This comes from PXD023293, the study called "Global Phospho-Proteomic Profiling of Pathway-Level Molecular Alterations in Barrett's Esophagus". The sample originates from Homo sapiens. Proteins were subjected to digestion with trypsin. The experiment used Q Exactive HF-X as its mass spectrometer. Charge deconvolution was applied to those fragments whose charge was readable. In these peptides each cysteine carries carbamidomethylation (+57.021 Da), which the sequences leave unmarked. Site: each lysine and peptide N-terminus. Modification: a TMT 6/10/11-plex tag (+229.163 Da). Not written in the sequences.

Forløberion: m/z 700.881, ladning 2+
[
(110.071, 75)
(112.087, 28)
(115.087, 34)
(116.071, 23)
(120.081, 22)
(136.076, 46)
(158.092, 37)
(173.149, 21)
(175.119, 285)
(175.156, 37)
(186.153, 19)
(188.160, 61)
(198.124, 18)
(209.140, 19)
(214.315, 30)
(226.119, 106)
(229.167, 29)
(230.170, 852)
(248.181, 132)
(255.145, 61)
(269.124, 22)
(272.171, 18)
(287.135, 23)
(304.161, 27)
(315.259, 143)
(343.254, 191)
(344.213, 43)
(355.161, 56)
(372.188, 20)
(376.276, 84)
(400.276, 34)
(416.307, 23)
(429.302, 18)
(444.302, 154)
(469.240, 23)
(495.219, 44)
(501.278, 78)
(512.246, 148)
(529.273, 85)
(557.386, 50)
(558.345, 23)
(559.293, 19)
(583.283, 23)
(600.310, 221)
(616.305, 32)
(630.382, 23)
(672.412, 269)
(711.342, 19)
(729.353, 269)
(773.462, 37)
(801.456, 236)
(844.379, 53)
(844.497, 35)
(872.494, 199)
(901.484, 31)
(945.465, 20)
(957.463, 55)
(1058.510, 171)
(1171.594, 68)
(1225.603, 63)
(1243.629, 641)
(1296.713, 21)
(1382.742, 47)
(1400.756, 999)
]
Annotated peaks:
m/z 175.119: y1
m/z 304.161: y2
m/z 529.273: y4
m/z 600.310: y5
m/z 729.353: y6
m/z 844.379: y7
m/z 957.463: y8
m/z 1058.510: y9
m/z 343.254: b1
m/z 444.302: b2
m/z 557.386: b3
m/z 672.412: b4
m/z 801.456: b5
m/z 872.494: b6
m/z 158.092: y1-NH3
m/z 287.135: y2-NH3
m/z 512.246: y4-NH3
m/z 583.283: y5-NH3
m/z 711.342: y6-H2O
m/z 315.259: a1
m/z 416.307: a2
m/z 773.462: a5
m/z 844.497: a6
m/z 1400.756: prec
m/z 355.161: int PQE
m/z 112.087: R-NH3 immonium
m/z 230.170: cleaved tag
Possible identities:
1. LTIDEAPQER (confidence 0.99)
Chemical formula: C57[13C]4H102N15[15N]O21
Theoretical neutral mass: 1399.7510 Da
Share of listed intensity explained: 69%
Bonds covered: 8 of 9
Source protein: Synaptotagmin-like protein 1 (SYTL1, Q8IYJ3)
Protein positions: 139-148
Protein's organism: Homo sapiens
Residues the ladder does not order: P7-Q8